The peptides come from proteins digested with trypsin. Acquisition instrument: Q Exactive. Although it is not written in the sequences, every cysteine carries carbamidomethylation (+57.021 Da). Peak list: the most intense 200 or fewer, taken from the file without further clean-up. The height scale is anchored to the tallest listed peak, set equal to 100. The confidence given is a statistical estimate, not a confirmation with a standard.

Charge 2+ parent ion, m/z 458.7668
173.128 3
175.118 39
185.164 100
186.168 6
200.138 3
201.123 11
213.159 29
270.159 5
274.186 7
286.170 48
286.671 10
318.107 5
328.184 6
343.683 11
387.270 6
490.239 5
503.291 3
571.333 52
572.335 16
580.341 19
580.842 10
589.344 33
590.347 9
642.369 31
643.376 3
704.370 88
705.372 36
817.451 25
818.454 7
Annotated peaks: 185.164 -> a2 | 704.370 -> y5 | 571.333 -> y4-H2O | 175.118 -> y1 | 705.372 -> y5 13C | 589.344 -> y4 | 213.159 -> b2 | 817.451 -> y6 | 572.335 -> y4-H2O 13C | 343.683 -> y5-H2O(2+) | 590.347 -> y4 13C | 274.186 -> y2 | 818.454 -> y6 13C | 387.270 -> y3 | 186.168 -> a2 13C | 328.184 -> b3 | 318.107 -> int DW(ox)
Ranking:
#1 VLDW(ox)IVR (prob. 0.90)
Modified residues: oxidation on W4; Formula: C43H69N11O11; Calculated monoisotopic mass: 915.5178 Da; Error: +1.4 ppm; Share of listed intensity explained: 76%; Bonds covered: 6 of 6; Order not shown by the fragments: none